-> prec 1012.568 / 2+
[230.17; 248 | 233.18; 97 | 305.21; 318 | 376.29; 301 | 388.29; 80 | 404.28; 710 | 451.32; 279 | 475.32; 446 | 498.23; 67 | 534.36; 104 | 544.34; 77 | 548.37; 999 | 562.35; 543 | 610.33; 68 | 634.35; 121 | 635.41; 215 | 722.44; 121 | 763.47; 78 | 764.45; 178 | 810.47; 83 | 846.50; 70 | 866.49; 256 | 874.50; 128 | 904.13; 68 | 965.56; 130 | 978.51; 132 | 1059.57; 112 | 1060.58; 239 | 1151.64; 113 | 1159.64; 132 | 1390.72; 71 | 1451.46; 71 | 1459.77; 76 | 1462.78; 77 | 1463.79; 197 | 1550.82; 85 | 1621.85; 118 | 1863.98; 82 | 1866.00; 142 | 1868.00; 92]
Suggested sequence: (tmtpro)-VASPSQGQVGSSSPK(tmtpro)
Estimated confidence: 99%
Calculated mass: 2023.1195 Da
Share of listed intensity explained: 66%
Bond coverage: 10 of 14
Protein's organism: Mus musculus
Measured neutral mass: 2023.121 Da
Residues the ladder does not order: P4-Q6, G7-Q8, G10-S11
What each peak is: 451.32 y1 | 548.37 y2 | 635.41 y3 | 722.44 y4 | 866.49 y6 | 965.56 y7 | 1462.78 y12 | 404.28 b1 | 475.32 b2 | 562.35 b3 | 874.50 b6 | 1059.57 b8 | 544.34 b3-H2O | 376.29 a1 | 534.36 a3 | 846.50 a6 | 498.23 internal PSQGQ | 305.21 intact tag

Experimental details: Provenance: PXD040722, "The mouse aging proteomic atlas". The sample is from Mus musculus. Experimental condition: strain: C57BL/6J; genotype: wild type; mixed in run: ages 6, 15, 24 and 30 months. The digestion used trypsin. Instrument = Orbitrap Fusion Lumos.